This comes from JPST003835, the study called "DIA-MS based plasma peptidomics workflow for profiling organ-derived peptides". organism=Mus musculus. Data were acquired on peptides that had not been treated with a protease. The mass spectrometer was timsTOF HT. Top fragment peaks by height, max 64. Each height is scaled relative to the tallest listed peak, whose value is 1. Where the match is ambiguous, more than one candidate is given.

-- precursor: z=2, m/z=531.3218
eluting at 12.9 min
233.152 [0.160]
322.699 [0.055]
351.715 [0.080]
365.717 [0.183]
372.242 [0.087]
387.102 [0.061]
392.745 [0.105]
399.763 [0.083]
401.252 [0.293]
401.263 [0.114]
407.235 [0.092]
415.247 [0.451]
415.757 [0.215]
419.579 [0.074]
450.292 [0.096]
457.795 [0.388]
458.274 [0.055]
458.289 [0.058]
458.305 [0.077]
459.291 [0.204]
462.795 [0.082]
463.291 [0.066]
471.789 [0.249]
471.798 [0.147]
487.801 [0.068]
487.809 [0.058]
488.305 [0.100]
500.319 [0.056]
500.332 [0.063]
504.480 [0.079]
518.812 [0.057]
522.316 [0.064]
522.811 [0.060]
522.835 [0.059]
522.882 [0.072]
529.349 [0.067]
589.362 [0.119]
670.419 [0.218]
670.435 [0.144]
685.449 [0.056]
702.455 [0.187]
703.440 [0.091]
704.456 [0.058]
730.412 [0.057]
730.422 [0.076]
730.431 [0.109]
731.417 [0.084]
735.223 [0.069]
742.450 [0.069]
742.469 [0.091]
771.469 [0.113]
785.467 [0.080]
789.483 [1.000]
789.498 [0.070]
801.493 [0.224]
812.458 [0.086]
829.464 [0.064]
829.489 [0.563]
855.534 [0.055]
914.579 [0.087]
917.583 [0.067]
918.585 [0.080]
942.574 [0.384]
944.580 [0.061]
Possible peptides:
* SGKSIRTVLT, secure
Modifications: none; Explained intensity: 52%; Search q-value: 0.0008; Observed mass: 1060.629 Da
Ion assignments: y2 at 233.152 | y5 at 589.362 | y6 at 702.455 | y7 at 789.483 | y8 at 917.583 | y8^2 at 459.291 | y9^2 at 487.801 | b7 at 730.422 | b7^2 at 365.717 | b8 at 829.489 | b8^2 at 415.247 | b9 at 942.574 | b9^2 at 471.789 | y7-18 at 771.469 | y8-18^2 at 450.292 | b8-17 at 812.458 | a8 at 801.493 | a9 at 914.579 | precursor-18^2 at 522.316 | precursor-17^2 at 522.811 | internal SIRT at 458.274